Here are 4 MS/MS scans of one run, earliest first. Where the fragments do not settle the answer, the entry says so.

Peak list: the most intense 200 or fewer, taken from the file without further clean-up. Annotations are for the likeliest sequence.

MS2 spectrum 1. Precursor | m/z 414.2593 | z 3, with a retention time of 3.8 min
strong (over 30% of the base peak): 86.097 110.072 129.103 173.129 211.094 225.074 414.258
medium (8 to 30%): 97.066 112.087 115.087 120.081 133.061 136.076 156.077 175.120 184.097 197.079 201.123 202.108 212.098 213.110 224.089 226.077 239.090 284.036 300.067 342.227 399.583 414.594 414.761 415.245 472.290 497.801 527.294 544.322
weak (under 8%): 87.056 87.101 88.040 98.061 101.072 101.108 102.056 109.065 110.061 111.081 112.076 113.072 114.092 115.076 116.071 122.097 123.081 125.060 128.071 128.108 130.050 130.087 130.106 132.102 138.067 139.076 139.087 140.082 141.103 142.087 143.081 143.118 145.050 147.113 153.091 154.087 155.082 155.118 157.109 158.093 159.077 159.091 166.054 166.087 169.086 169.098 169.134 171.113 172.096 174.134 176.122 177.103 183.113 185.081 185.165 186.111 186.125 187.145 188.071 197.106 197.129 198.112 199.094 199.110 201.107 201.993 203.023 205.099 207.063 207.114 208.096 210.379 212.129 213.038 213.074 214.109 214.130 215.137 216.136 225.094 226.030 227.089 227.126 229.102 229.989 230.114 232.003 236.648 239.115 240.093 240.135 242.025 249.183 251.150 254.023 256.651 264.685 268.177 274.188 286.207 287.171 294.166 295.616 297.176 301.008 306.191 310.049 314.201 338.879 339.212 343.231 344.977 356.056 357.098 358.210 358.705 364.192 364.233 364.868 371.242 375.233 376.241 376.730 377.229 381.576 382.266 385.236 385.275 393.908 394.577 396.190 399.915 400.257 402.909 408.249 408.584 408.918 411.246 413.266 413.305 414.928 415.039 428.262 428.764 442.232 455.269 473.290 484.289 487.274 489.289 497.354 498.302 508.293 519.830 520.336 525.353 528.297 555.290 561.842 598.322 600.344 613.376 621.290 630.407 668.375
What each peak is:
175.120 y1 +R
274.188 y2 +V
375.233 y3 +T
472.290 y4 +P
236.648 y4²⁺
428.262 y8²⁺
613.376 b6
484.289 b9²⁺ +RPT
157.109 y1-H2O
158.093 y1-NH3
358.210 y3-NH3
455.269 y4-NH3
497.801 y9-NH3²⁺
561.842 y10-NH3²⁺
376.241 b7-H2O²⁺
376.730 b7-NH3²⁺
408.249 precursor-H2O³⁺
408.584 precursor-NH3³⁺
414.258 precursor³⁺
86.097 immonium L/I
101.108 immonium K
112.087 immonium R-NH3
87.101 immonium L/I isotope
176.122 y1 isotope
377.229 b7-NH3²⁺ isotope
408.918 precursor-NH3³⁺ isotope
414.594 precursor³⁺ isotope
414.928 precursor³⁺ 2nd isotope
428.764 y8²⁺ isotope
473.290 y4 isotope
498.302 y9-NH3²⁺ isotope
Best candidate: TKRGIGRPTVR, leaning

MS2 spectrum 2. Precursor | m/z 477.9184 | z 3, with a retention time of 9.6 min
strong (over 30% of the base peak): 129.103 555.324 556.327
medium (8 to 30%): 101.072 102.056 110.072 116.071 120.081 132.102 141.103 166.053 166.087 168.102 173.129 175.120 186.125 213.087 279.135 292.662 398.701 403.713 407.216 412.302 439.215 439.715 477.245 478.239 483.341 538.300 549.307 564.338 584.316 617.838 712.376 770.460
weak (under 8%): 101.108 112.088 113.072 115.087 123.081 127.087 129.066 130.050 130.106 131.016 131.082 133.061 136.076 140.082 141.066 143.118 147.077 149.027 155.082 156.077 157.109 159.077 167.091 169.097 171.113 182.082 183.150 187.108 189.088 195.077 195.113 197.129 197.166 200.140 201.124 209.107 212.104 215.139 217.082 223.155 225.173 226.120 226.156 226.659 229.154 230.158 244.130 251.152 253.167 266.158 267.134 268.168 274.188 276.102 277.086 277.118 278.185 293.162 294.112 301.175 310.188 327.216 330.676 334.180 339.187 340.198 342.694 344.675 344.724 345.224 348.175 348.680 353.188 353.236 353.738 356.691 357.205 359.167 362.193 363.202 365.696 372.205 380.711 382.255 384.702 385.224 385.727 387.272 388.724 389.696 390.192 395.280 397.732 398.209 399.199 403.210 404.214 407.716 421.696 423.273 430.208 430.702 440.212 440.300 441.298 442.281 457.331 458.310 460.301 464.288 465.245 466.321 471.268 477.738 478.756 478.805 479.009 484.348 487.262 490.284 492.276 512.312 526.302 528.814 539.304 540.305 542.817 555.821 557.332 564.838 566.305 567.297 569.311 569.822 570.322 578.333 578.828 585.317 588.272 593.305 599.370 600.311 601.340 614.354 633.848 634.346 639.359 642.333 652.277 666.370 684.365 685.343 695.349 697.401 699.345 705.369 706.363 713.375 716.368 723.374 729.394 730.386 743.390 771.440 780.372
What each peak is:
166.053 y1 +M(ox)
294.112 y2 +Q
652.277 y5 +RSD
780.372 y6 +K
439.215 y7²⁺ +P
327.216 b3 +RLG
440.300 b4 +I
555.324 b5 +D
512.312 b9²⁺
569.822 b10²⁺ +D
633.848 b11²⁺ +Q
102.056 y1-CH4SO
276.102 y2-H2O
277.086 y2-NH3
588.272 y5-CH4SO
716.368 y6-CH4SO
407.216 y7-CH4SO²⁺
430.208 y7-H2O²⁺
430.702 y7-NH3²⁺
253.167 b2-NH3
127.087 b2-NH3²⁺
310.188 b3-NH3
423.273 b4-NH3
538.300 b5-NH3
412.302 a4
359.167 int(RSD)
382.255 int(PKR)
487.262 int(KRSD)
584.316 int(PKRSD)
712.376 int(PKRSDQ)
101.072 immonium Q
101.108 immonium K
112.088 immonium R-NH3
407.716 y7-CH4SO²⁺ isotope
439.715 y7²⁺ isotope
539.304 b5-NH3 isotope
556.327 b5 isotope
557.332 b5 2nd isotope
570.322 b10²⁺ isotope
585.317 int(PKRSD) isotope
634.346 b11²⁺ isotope
713.375 int(PKRSDQ) isotope
Best candidate: RLGIDPKRSDQM(ox), confident

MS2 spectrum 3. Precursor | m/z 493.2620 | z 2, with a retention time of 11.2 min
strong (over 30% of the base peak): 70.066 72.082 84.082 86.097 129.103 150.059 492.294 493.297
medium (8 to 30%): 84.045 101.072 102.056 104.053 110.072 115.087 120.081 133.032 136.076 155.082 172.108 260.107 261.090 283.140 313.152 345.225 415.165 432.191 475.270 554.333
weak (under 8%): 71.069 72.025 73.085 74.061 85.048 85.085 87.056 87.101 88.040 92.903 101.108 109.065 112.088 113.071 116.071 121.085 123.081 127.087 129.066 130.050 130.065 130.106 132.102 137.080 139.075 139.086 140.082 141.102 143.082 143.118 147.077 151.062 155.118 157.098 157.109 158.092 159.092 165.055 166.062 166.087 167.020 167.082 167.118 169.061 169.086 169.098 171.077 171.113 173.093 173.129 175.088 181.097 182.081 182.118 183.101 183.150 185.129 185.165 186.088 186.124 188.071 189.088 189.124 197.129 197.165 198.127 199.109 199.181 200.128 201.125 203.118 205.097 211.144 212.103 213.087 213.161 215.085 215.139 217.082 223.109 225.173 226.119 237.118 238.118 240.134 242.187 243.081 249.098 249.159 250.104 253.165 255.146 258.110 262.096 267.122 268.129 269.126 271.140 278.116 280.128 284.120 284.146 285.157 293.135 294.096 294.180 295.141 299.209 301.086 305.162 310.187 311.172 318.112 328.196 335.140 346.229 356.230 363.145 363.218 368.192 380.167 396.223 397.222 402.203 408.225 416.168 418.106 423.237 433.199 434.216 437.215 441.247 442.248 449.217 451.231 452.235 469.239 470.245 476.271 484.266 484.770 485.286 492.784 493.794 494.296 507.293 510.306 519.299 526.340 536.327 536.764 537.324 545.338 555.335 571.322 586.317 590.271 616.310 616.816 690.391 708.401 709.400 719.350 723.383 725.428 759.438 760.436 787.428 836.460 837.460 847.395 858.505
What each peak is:
150.059 y1 +M
278.116 y2 +Q
335.140 y3 +G
432.191 y4 +P
242.187 b2 +LK
299.209 b3 +G
356.230 b4 +G
554.333 b6 +PT
708.401 b8 +PG
836.460 b9 +Q
260.107 y2-H2O
261.090 y2-NH3
318.112 y3-NH3
415.165 y4-NH3
536.327 b6-H2O
690.391 b8-H2O
212.103 int(GGP)
283.140 int(PGQ)
313.152 int(GGPT)
70.066 immonium P
74.061 immonium T
84.045 immonium Q-NH3
84.082 immonium K-NH3
86.097 immonium L/I
101.072 immonium Q
101.108 immonium K
104.053 immonium M
71.069 immonium P isotope
85.048 immonium Q-NH3 isotope
85.085 immonium K-NH3 isotope
87.101 immonium L/I isotope
151.062 y1 isotope
262.096 y2-NH3 isotope
284.146 int(PGQ) isotope
416.168 y4-NH3 isotope
433.199 y4 isotope
555.335 b6 isotope
709.400 b8 isotope
837.460 b9 isotope
Best candidate: LKGGPTPGQM, confident

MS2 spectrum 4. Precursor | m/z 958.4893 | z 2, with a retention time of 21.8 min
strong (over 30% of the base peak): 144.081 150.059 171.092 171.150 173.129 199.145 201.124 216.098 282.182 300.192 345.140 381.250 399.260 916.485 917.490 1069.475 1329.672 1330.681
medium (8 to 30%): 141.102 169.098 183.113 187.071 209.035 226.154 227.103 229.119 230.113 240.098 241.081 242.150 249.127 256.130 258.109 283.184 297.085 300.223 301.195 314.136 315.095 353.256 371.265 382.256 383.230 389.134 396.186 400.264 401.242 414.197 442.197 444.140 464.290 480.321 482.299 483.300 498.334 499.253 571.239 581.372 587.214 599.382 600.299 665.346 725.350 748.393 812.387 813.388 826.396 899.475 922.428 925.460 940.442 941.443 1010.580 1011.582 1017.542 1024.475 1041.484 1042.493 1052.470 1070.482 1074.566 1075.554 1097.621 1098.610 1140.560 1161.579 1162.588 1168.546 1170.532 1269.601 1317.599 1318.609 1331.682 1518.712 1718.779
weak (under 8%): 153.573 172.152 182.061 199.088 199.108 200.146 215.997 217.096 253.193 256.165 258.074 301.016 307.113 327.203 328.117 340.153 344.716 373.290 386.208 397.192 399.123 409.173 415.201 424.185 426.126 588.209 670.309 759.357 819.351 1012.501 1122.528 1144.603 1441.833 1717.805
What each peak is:
150.059 y1 +M
249.127 y2 +V
819.351 y7
1317.599 y12
759.357 y14²⁺ +VT
199.145 b2 +VV
300.192 b3 +T
399.260 b4 +V
498.334 b5 +V
599.382 b6 +T
1010.580 b10
1097.621 b11 +S
282.182 b3-H2O
381.250 b4-H2O
480.321 b5-H2O
581.372 b6-H2O
171.150 a2
371.265 a4
314.136 int(ESP)
327.203 int(TPK)
345.140 int(ESQ)
401.242 int(TVVT)
442.197 int(PESQ)
499.253 int(PKGES)
571.239 int(PESQE)
670.309 int(PESQEV)
172.152 a2 isotope
200.146 b2 isotope
283.184 b3-H2O isotope
301.195 b3 isotope
382.256 b4-H2O isotope
400.264 b4 isotope
1011.582 b10 isotope
1318.609 y12 isotope
Best candidate: VVTVVTPKGESPESQEVM, confident

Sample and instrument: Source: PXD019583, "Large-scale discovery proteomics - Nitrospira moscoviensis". The sample under study is from Nitrospira moscoviensis. Recorded for this sample: strain: M-1; genome: NZ_CP011801.1; material: cells; medium: NOB mineral salts medium with nitrite; setting: membrane bioreactor, steady state; extract: membrane protein fraction (DDM solubilised). Enzyme: chymotrypsin. Instrument used: Q Exactive.